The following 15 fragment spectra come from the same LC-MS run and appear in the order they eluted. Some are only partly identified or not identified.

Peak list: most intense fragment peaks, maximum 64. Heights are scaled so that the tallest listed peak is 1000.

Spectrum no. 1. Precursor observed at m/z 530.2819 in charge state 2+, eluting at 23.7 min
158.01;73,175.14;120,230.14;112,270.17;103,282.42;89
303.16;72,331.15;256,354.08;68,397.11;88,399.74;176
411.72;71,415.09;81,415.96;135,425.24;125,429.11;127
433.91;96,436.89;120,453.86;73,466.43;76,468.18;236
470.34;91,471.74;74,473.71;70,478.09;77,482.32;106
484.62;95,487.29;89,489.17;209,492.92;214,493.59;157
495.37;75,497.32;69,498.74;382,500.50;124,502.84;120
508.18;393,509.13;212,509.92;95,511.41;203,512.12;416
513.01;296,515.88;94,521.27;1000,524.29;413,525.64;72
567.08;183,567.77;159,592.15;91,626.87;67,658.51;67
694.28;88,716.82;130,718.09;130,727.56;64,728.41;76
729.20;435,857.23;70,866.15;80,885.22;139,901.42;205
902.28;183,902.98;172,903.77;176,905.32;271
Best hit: [+229.1629]-THVC[+57.0215]ASR
How sure: confident, 98%
PTMs: a TMT 6/10/11-plex tag on the N-terminus and carbamidomethylation on C4
Mass error: -0.1 ppm
Protein: G domain-containing protein (PAPYR_382, A0ABQ8UYD6)
Residues whose order the peaks leave open: C4-S6
Peak annotations: 521.27 -> precursor-H2O^2, 729.20 -> y6, 331.15 -> b1, 468.18 -> b2, 492.92 -> y4, 567.08 -> b3, 885.22 -> b6, 175.14 -> y1, 592.15 -> y5, 158.01 -> y1-NH3, 303.16 -> a1

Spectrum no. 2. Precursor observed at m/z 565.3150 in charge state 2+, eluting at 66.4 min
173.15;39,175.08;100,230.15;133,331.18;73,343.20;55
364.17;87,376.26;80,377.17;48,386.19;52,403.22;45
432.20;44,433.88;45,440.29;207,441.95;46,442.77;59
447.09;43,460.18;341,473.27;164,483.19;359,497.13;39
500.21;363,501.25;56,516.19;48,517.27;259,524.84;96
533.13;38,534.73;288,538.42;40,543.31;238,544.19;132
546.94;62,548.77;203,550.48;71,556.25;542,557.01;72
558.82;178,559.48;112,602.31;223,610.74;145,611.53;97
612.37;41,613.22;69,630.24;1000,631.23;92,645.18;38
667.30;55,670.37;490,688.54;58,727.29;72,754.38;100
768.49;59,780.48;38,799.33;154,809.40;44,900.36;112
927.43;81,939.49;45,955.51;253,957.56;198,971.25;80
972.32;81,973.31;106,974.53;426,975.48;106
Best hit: [+229.1629]-TEGLPPMR
How sure: confident, 99%
PTMs: a TMT 6/10/11-plex tag on the N-terminus
Mass error: -0.9 ppm
Protein: Citrate lyase alpha chain (PAPYR_9652, A0ABQ8U7X2)
Residues whose order the peaks leave open: P6-M7
Peak annotations: 630.24 -> b4, 556.25 -> precursor-H2O^2, 670.37 -> y6, 500.21 -> y4, 483.19 -> y4-NH3, 460.18 -> b2, 517.27 -> b3, 955.51 -> b7, 602.31 -> a4, 799.33 -> y7, 175.08 -> y1, 631.23 -> b4 isotope, 927.43 -> a7, 331.18 -> b1, 727.29 -> b5, 613.22 -> y5, 501.25 -> y4 isotope, 386.19 -> y3-NH3, 403.22 -> y3, 432.20 -> a2

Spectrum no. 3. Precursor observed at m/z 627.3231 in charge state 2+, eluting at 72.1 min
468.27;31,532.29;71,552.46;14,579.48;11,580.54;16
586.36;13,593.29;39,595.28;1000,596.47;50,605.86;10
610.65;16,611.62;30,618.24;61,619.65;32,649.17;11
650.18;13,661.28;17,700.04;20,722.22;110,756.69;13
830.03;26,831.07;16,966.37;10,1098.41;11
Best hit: [+229.1629]-SFEEPM[+15.9949]IR
How sure: fairly confident, 90%
PTMs: a TMT 6/10/11-plex tag on the N-terminus and oxidation on M6
Mass error: -0.7 ppm
Protein: Narbonolide/10-deoxymethynolide synthase PikA1 (PAPYR_8948, A0ABQ8U9J5)
Residues whose order the peaks leave open: S1-E3, P5-M6, I7-R8
Peak annotations: 722.22 -> b4, 532.29 -> y4, 618.24 -> precursor-H2O^2, 593.29 -> b3, 966.37 -> b6

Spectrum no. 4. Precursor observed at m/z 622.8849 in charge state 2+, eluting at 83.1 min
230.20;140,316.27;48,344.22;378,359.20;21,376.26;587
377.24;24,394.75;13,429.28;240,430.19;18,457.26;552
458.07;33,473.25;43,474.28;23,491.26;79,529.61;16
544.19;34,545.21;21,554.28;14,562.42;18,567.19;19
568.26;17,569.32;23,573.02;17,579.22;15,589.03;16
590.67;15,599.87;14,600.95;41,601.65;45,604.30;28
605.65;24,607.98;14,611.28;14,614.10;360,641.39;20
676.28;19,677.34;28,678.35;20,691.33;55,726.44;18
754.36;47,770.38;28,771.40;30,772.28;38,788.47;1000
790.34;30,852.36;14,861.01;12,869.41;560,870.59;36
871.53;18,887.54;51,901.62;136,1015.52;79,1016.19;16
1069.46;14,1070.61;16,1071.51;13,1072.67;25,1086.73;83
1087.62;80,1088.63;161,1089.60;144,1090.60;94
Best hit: [+229.1629]-NLPSLDK[+229.1629]
How sure: confident, 99%
PTMs: a TMT 6/10/11-plex tag on the N-terminus and a TMT 6/10/11-plex tag on K7
Mass error: +0.9 ppm
Protein: StAR-related lipid transfer protein (PAPYR_10573, A0ABQ8U8C8)
Residues whose order the peaks leave open: none
Peak annotations: 788.47 -> y5, 376.26 -> y1, 869.41 -> b6, 457.26 -> b2, 344.22 -> b1, 614.10 -> precursor-H2O^2, 429.28 -> a2, 901.62 -> y6, 491.26 -> y2, 691.33 -> y4, 316.27 -> a1, 754.36 -> b5, 473.25 -> y2-H2O, 870.59 -> b6 isotope, 458.07 -> b2 isotope, 771.40 -> y5-NH3, 770.38 -> y5-H2O, 604.30 -> y3, 377.24 -> y1 isotope, 359.20 -> y1-NH3, 641.39 -> b4

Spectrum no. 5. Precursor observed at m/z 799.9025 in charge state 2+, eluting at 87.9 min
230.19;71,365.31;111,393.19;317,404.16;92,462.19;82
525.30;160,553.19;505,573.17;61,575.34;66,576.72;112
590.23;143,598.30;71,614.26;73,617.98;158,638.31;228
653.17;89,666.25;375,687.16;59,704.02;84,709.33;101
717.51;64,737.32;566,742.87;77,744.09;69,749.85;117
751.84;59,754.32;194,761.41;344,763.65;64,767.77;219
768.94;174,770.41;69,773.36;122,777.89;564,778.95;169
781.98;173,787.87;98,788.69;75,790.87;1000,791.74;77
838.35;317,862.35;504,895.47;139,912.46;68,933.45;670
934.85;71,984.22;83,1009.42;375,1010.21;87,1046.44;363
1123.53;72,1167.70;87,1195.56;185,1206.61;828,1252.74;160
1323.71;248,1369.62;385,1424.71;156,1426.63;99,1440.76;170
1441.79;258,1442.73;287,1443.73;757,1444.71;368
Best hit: [+229.1629]-YC[+57.0215]LATGNWGATR
How sure: confident, 99%
PTMs: a TMT 6/10/11-plex tag on the N-terminus and carbamidomethylation on C2
Mass error: +1.9 ppm
Protein: DNA-directed RNA polymerase subunit beta (PAPYR_7509, A0ABQ8UHD9)
Residues whose order the peaks leave open: G9-A10
Peak annotations: 790.87 -> precursor-H2O^2, 1206.61 -> y11, 933.45 -> y9, 737.32 -> b4, 553.19 -> b2, 862.35 -> y8, 666.25 -> b3, 1009.42 -> b7, 1046.44 -> y10, 761.41 -> y7, 393.19 -> b1, 838.35 -> b5, 1323.71 -> b10, 638.31 -> a3, 1195.56 -> b8, 525.30 -> a2, 1424.71 -> b11, 590.23 -> y5, 895.47 -> b6, 365.31 -> a1, 709.33 -> a4, 404.16 -> y4, 573.17 -> y5-NH3, 687.16 -> y6-NH3

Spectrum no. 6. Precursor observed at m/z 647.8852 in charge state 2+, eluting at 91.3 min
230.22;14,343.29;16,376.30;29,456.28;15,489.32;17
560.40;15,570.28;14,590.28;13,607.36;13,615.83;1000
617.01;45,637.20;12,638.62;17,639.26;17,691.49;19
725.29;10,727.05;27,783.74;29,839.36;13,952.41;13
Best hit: [+229.1629]-LLNAM[+15.9949]MK[+229.1629]
How sure: leaning, 70%
Competing matches: [+229.1629]-LLNAMM[+15.9949]K[+229.1629] [doubtful, 20%]
The fragments leave the site open.
Protein: Rubrerythrin family protein (PAPYR_10151, A0ABQ8U6J6)
Peak annotations (first sequence): 376.30 -> y1, 456.28 -> b2

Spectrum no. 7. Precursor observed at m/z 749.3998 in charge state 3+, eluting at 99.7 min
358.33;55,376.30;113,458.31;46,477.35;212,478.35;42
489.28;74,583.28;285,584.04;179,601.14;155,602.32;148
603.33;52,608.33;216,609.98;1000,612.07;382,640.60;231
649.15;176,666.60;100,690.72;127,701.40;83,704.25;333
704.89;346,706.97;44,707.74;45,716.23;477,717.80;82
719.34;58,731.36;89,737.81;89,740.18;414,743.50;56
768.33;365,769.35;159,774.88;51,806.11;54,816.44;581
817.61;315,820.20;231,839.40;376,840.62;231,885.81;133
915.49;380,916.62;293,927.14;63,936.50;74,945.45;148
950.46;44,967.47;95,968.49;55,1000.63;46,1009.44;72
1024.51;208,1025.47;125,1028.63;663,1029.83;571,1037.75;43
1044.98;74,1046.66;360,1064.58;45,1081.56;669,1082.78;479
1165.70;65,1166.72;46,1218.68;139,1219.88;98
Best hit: [+229.1629]-QMIVDVIHGGQAC[+57.0215]MTK[+229.1629]
How sure: confident, 99%
PTMs: a TMT 6/10/11-plex tag on the N-terminus, carbamidomethylation on C13 and a TMT 6/10/11-plex tag on K16
Mass error: -0.5 ppm
Protein: 40S ribosomal protein S24 (PAPYR_10156, A0ABQ8UAR0)
Residues whose order the peaks leave open: I3-V4
Peak annotations: 609.98 -> y9^2, 1081.56 -> y8, 1028.63 -> b7, 816.44 -> b5, 716.23 -> y11^2, 740.18 -> b12^2, 612.07 -> b9^2, 915.49 -> b6, 839.40 -> y5, 768.33 -> y4, 704.25 -> b11^2, 817.61 -> b5 isotope, 583.28 -> b8^2, 820.20 -> b13^2, 640.60 -> b10^2, 608.33 -> y3, 477.35 -> y2, 1024.51 -> y7, 769.35 -> y4 isotope, 945.45 -> y15^2, 1218.68 -> y9, 885.81 -> b14^2, 1025.47 -> y7 isotope, 376.30 -> y1, 666.60 -> y10^2, 1219.88 -> y9 isotope, 967.47 -> y6, 731.36 -> b12-NH3^2 or b12-H2O^2, 701.40 -> b4, 489.28 -> b2, 1165.70 -> b8, 927.14 -> b15-H2O^2, 743.50 -> precursor-H2O^3, 968.49 -> y6 isotope, 1166.72 -> b8 isotope, 1000.63 -> a7, 1064.58 -> y8-NH3, 950.46 -> y6-NH3, 706.97 -> y11-H2O^2, 478.35 -> y2 isotope

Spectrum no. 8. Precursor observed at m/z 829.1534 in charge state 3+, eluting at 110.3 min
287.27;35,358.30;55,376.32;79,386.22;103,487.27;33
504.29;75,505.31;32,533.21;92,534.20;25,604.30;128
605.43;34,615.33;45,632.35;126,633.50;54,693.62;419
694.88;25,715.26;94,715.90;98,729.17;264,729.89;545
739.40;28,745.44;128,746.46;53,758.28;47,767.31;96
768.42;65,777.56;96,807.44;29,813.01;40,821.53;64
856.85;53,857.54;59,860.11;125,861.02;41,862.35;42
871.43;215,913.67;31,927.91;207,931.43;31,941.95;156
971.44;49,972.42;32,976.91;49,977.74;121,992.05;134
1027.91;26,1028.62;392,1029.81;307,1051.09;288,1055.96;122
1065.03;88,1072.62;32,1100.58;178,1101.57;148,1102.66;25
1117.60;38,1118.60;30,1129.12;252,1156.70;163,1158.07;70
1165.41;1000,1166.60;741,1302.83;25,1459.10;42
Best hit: [+229.1629]-GVFAYGFEK[+229.1629]PSVIQQK[+229.1629]
How sure: confident, 99%
PTMs: a TMT 6/10/11-plex tag on the N-terminus, a TMT 6/10/11-plex tag on K9 and a TMT 6/10/11-plex tag on K16
Mass error: +1.4 ppm
Protein: RNA helicase (PAPYR_2619, A0ABQ8UPS0)
Residues whose order the peaks leave open: G6-F7
Peak annotations: 729.89 -> b9^2, 693.62 -> y8^2, 1028.62 -> y7, 1029.81 -> y7 isotope, 1051.09 -> y14^2, 871.43 -> b12^2, 927.91 -> b13^2, 1100.58 -> b8 or y15^2, 941.95 -> y12^2, 992.05 -> b14^2, 745.44 -> y4, 604.30 -> b4, 632.35 -> y3, 860.11 -> y11^2, 1055.96 -> b15^2, 386.22 -> b2, 767.31 -> b5, 533.21 -> b3, 376.32 -> y1, 504.29 -> y2, 821.53 -> b11^2, 633.50 -> y3 isotope, 746.46 -> y4 isotope, 971.44 -> b7, 615.33 -> y3-NH3, 287.27 -> b1, 605.43 -> b4 isotope, 487.27 -> y2-NH3, 972.42 -> b7 isotope, 931.43 -> y6, 739.40 -> a5, 534.20 -> b3 isotope

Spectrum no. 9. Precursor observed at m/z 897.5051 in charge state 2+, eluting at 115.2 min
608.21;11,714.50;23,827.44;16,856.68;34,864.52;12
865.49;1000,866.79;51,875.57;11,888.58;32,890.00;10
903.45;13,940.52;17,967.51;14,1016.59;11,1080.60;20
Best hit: [+229.1629]-TYNM[+15.9949]VIISPILER
How sure: fairly confident, 90%
PTMs: a TMT 6/10/11-plex tag on the N-terminus and oxidation on M4
Mass error: -0.2 ppm
Protein: Beta-alanine synthase (PAPYR_7641, A0ABQ8UCJ0)
Residues whose order the peaks leave open: T1-I6, S8-R13
Peak annotations: 888.58 -> precursor-H2O^2, 714.50 -> y6, 1080.60 -> b7, 967.51 -> b6

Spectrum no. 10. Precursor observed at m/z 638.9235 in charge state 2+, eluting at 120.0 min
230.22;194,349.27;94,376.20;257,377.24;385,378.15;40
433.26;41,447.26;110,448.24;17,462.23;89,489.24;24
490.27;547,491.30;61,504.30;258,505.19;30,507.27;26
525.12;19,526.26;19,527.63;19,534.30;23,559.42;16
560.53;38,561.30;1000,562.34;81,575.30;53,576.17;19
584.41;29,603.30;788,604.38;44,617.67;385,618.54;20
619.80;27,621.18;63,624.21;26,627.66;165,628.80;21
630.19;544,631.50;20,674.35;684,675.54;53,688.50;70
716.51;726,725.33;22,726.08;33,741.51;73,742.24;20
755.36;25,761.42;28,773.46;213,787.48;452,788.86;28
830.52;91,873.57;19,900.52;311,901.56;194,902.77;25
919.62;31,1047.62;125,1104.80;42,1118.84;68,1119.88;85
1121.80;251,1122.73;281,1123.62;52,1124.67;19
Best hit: [+229.1629]-FLLLGGAK[+229.1629]
How sure: confident, 99%
PTMs: a TMT 6/10/11-plex tag on the N-terminus and a TMT 6/10/11-plex tag on K8
Mass error: +0.3 ppm
Protein: U3 small nucleolar RNA-associated protein 7 (PAPYR_2319, A0ABQ8USG7)
Residues whose order the peaks leave open: none
Peak annotations: 561.30 -> y4, 603.30 -> b3, 716.51 -> b4, 674.35 -> y5, 490.27 -> b2, 630.19 -> precursor-H2O^2, 787.48 -> y6, 377.24 -> b1, 900.52 -> y7, 504.30 -> y3, 376.20 -> y1, 773.46 -> b5, 901.56 -> b7, 447.26 -> y2, 349.27 -> a1, 830.52 -> b6, 462.23 -> a2, 562.34 -> y4 isotope, 688.50 -> a4, 491.30 -> b2 isotope, 575.30 -> a3, 675.54 -> y5 isotope, 604.38 -> b3 isotope, 378.15 -> b1 isotope, 505.19 -> y3 isotope, 755.36 -> b5-H2O, 448.24 -> y2 isotope

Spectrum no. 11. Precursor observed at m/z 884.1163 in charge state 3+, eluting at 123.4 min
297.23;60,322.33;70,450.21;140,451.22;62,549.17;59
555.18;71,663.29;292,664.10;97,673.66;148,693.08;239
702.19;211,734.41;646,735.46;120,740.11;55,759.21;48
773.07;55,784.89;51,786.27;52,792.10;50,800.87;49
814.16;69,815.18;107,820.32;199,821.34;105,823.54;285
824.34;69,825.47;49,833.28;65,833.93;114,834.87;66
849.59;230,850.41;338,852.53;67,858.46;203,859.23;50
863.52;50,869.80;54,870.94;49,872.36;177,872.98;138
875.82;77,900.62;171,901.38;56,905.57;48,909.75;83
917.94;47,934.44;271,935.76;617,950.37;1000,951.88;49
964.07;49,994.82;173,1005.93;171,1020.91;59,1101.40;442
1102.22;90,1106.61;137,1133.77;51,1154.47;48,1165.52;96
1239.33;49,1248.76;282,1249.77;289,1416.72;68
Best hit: [+229.1629]-SNEIFDPTDPAQTATVANVQFR
How sure: confident, 99%
PTMs: a TMT 6/10/11-plex tag on the N-terminus
Mass error: +1.3 ppm
Protein: Pyruvate:ferredoxin oxidoreductase (PAPYR_12211, A0ABQ8U3W5)
Residues whose order the peaks leave open: S1-F5, P7-T8, P10-A11, F21-R22
Peak annotations: 950.37 -> b16-H2O^2, 734.41 -> y6, 935.76 -> b6, 1101.40 -> b19^2, 663.29 -> y5, 823.54 -> b13^2, 1248.76 -> b9, 934.44 -> y8, 693.08 -> y13-H2O^2, 849.59 -> y16-H2O^2, 702.19 -> y13^2, 858.46 -> y16^2, 820.32 -> b5, 994.82 -> b17^2, 900.62 -> b15-H2O^2, 673.66 -> b10^2 or b4, 450.21 -> y3, 1106.61 -> y10, 735.46 -> y6 isotope, 821.34 -> b5 isotope, 664.10 -> y5 isotope, 1165.52 -> b20^2, 909.75 -> b15^2, 322.33 -> y2, 1416.72 -> b11, 833.28 -> y7, 549.17 -> y4, 773.07 -> b12^2, 1133.77 -> b8, 800.87 -> y15-H2O^2

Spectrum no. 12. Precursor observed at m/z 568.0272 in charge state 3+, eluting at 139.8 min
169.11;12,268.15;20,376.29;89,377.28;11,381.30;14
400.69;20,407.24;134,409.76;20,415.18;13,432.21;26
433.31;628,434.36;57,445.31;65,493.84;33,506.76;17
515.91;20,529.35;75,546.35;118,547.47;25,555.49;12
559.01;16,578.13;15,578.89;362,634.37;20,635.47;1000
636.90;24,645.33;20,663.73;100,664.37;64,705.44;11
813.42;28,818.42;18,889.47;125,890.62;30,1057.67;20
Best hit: [+229.1629]-FLQSLAPAVLGK[+229.1629]
How sure: confident, 99%
PTMs: a TMT 6/10/11-plex tag on the N-terminus and a TMT 6/10/11-plex tag on K12
Mass error: +0.2 ppm
Protein: Narbonolide/10-deoxymethynolide synthase PikA1 (PAPYR_8948, A0ABQ8U9J5)
Residues whose order the peaks leave open: F1-L5
Peak annotations: 635.47 -> b10^2, 433.31 -> y2, 578.89 -> b9^2, 407.24 -> y6^2, 889.47 -> b6, 546.35 -> y3, 376.29 -> y1, 445.31 -> b6^2, 664.37 -> b11^2, 434.36 -> y2 isotope, 493.84 -> b7^2, 890.62 -> b6 isotope, 813.42 -> y6, 547.47 -> y3 isotope, 409.76 -> b5^2, 1057.67 -> b8, 818.42 -> b5

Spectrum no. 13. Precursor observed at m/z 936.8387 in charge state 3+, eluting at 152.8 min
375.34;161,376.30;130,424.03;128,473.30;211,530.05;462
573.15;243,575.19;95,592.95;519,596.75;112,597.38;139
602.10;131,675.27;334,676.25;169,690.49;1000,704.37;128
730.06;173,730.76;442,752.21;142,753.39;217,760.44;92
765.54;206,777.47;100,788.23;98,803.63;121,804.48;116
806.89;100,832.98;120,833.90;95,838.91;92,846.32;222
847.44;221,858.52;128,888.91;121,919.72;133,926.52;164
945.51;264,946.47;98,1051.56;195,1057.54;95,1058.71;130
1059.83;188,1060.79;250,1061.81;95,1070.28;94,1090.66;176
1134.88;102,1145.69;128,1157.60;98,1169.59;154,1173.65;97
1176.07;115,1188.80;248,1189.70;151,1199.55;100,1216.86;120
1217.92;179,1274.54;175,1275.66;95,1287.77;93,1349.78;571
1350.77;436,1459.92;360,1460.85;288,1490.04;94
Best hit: [+229.1629]-STSEIVVLSGFPSSPNSSLPAFLSR
How sure: fairly confident, 90%
PTMs: a TMT 6/10/11-plex tag on the N-terminus
Mass error: +1.2 ppm
Protein: BOS complex subunit NCLN (PAPYR_1996, A0ABQ8UQJ0)
Residues whose order the peaks leave open: S1-V6, G10-F11, P12-S14, P15-S18, P20-F22, S24-R25
Peak annotations: 690.49 -> y6, 1349.78 -> b11, 530.05 -> b8^2, 730.76 -> y14^2, 1350.77 -> b11 isotope, 1459.92 -> y14, 1460.85 -> y14 isotope, 945.51 -> b7, 1188.80 -> y11, 846.32 -> b6, 1217.92 -> b22^2, 1274.54 -> b23^2, 375.34 -> y3, 1189.70 -> y11 isotope, 1058.71 -> b8, 1145.69 -> b9, 803.63 -> y7, 946.47 -> b7 isotope

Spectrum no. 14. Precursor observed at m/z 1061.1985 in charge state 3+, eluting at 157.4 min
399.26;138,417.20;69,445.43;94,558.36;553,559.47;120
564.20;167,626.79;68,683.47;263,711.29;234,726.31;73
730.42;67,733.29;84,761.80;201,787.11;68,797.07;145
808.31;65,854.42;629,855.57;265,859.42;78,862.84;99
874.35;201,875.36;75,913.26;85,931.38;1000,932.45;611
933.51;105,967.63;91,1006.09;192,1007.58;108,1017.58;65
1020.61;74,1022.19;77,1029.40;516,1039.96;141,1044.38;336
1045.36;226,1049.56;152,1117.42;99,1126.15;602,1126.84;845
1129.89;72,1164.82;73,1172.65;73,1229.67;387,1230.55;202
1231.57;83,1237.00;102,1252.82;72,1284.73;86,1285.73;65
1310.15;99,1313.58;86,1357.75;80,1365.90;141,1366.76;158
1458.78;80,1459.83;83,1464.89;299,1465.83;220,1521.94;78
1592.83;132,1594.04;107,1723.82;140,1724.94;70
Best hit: [+229.1629]-TGGIPAQPWDIVGAMTQGQIGYM[+15.9949]FQNR
How sure: confident, 99%
PTMs: a TMT 6/10/11-plex tag on the N-terminus and oxidation on M23
Mass error: +1.5 ppm
Protein: Carbamate kinase (PAPYR_6208, A0ABQ8UFR7)
Residues whose order the peaks leave open: T1-G3, P5-A6, P8-D10, F24-R27
Peak annotations: 931.38 -> y7, 854.42 -> b7, 932.45 -> y7 isotope, 1126.15 -> b20^2, 558.36 -> b4, 1229.67 -> y10, 1044.38 -> y8, 1464.89 -> b12, 855.57 -> b7 isotope, 683.47 -> b11^2, 711.29 -> y5, 1045.36 -> y8 isotope, 1465.83 -> b12 isotope, 1230.55 -> y10 isotope, 761.80 -> b13^2, 874.35 -> y6, 564.20 -> y4, 797.07 -> b14^2, 1365.90 -> b11, 1723.82 -> b15, 399.26 -> y3-H2O, 1592.83 -> b14, 559.47 -> b4 isotope, 862.84 -> b15^2, 445.43 -> b3, 913.26 -> b16^2 or y7-H2O, 1459.83 -> y12 isotope, 1357.75 -> y11, 1458.78 -> y12, 859.42 -> y15^2, 1521.94 -> b13, 875.36 -> y6 isotope, 1164.82 -> y20^2, 1172.65 -> y9, 726.31 -> b6, 1252.82 -> b10, 1724.94 -> b15 isotope, 626.79 -> b10^2

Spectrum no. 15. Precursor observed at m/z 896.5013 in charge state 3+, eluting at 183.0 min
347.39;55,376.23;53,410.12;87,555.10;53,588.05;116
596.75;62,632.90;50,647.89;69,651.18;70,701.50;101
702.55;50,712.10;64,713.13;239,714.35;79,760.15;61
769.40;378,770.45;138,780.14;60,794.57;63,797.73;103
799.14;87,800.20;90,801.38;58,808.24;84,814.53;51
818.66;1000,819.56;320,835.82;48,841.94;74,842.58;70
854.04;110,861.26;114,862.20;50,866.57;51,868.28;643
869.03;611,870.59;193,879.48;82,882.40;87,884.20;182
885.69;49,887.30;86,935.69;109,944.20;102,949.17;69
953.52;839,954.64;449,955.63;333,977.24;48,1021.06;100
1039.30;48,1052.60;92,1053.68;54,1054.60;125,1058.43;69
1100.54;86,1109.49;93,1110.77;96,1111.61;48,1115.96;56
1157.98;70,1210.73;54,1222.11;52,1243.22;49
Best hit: [+229.1629]-LQELPDLAWQIVVPSMDFK[+229.1629]
How sure: fairly confident, 90%
PTMs: a TMT 6/10/11-plex tag on the N-terminus and a TMT 6/10/11-plex tag on K19
Mass error: +0.4 ppm
Protein: ADP-ribosylation factor 4 (PAPYR_323, A0ABQ8V0A8)
Residues whose order the peaks leave open: L1-D6, L7-Q10, I11-V12, P14-S15, M16-F18
Peak annotations: 818.66 -> b12^2, 953.52 -> y6, 868.28 -> b13^2, 954.64 -> y6 isotope, 769.40 -> y4, 770.45 -> y4 isotope, 1109.49 -> b8 or y17^2, 1052.60 -> y7, 882.40 -> y13^2, 1100.54 -> y17-NH3^2 or y17-H2O^2, 1053.68 -> y7 isotope, 376.23 -> y1, 632.90 -> y9^2

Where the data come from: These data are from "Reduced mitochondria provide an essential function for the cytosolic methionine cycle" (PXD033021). The material is from Paratrimastix pyriformis. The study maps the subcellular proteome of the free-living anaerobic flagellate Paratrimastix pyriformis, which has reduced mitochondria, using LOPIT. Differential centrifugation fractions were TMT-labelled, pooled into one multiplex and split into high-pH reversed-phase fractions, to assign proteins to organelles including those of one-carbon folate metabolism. The sample: material: cells; tmt channels: differential centrifugation subcellular fractions (LOPIT). Proteins were digested with trypsin. The measurements used Orbitrap Fusion as the mass spectrometer and CID for fragmentation. Fragment masses are of low resolution, good to about 0.5 m/z.